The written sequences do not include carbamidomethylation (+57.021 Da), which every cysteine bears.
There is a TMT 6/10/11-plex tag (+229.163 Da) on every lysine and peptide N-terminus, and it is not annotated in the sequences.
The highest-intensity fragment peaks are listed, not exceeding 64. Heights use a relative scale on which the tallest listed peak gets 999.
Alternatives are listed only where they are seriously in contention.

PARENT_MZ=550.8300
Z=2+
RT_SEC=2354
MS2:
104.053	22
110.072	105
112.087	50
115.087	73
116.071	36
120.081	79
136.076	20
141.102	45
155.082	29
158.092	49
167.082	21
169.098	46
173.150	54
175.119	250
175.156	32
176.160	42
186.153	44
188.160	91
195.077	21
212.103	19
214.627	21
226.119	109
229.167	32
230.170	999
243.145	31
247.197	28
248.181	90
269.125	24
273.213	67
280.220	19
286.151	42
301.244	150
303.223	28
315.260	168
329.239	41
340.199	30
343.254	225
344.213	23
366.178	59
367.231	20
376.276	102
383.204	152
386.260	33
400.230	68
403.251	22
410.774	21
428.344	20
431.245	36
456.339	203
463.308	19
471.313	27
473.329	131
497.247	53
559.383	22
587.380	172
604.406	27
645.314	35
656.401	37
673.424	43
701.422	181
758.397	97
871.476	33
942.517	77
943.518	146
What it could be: {"ILMNPQR": 0.99}
PTMs: only the fixed ones
Molecular formula: C45[13C]4H86N13[15N]O12S
Explained intensity: 56%
Backbone bonds with an ion: 5 of 6
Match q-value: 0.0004
From protein: Elongation factor G, mitochondrial (Gfm1, Q8K0D5)
Protein's organism: Mus musculus
Labelled peaks:
- 104.053: immonium M
- 112.087: immonium R-NH3
- 158.092: y1-NH3
- 175.119: y1
- 230.170: cleaved tag
- 286.151: y2-NH3
- 315.260: a1
- 343.254: b1
- 383.204: y3-NH3
- 400.230: y3
- 428.344: a2
- 456.339: b2
- 497.247: y4-NH3
- 559.383: a3
- 587.380: b3
- 645.314: y5
- 673.424: a4
- 701.422: b4
- 758.397: y6

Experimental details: The specimen is from Mus musculus. Sample details: material: skeletal muscle. Enzymatic digestion was performed using trypsin. Run on Q Exactive HF.